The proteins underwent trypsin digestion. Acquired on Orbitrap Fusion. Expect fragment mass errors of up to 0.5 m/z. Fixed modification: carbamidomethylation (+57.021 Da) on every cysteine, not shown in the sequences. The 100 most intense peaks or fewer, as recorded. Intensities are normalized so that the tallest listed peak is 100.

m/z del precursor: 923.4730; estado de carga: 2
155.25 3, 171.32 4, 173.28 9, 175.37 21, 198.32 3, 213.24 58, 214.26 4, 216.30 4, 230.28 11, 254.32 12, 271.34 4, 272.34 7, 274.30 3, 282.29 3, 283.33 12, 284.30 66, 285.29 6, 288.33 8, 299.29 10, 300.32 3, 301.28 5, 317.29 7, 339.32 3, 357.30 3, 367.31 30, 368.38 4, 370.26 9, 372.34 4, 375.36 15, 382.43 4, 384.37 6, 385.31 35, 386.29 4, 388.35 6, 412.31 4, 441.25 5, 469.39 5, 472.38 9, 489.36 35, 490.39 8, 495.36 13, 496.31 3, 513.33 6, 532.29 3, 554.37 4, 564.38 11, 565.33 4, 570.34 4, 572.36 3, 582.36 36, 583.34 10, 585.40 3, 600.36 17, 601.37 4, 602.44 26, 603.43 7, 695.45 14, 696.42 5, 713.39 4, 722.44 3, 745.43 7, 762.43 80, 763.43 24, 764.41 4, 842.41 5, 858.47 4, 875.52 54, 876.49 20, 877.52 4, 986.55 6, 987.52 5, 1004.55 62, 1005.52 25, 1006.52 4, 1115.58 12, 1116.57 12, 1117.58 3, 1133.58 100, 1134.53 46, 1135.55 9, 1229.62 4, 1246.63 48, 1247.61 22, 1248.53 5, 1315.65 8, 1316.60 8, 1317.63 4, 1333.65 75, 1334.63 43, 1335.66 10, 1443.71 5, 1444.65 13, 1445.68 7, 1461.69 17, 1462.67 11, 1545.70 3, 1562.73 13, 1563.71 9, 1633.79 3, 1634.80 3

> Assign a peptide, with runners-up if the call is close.
[Acetyl]-AVATQSLEELCINSIR (confidence 0.99)

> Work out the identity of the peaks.
y9 1133.58, y6 762.43, y11 1333.65, b3 284.30, y8 1004.55, b2 213.24, y7 875.52, y10 1246.63, y9 M+1 1134.53, y11 M+1 1334.63, b6-18 582.36, y4 489.36, b4 385.31, b4-18 367.31, y5 602.44, y8 M+1 1005.52, y6 M+1 763.43, y10 M+1 1247.61, y1 175.37, y7 M+1 876.49, y12 1461.69, b6 600.36, y3 375.36, b7-18 695.45, y13 1562.73, y12-17 1444.65, b5-18 495.36, y9-17 1116.57, y9-18 1115.58, y12 M+1 1462.67, y13 M+1 1563.71, y4-17 472.38, y11-18 1315.65, y4 M+1 490.39, y11-18 M+1 1316.60, y2 288.33, y5 M+1 603.43, y12-17 M+1 1445.68, y6-17 745.43, b5 513.33, y8-18 986.55, b8 842.41, b4 M+1 386.29, b6 M+1 601.37, y2-17 271.34, b4-18 M+1 368.38, y10-17 1229.62, b7 713.39, y9-17 M+1 1117.58, y14 1633.79, y5-17 585.40, a6 572.36, y14 M+1 1634.80

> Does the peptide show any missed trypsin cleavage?
No missed sites.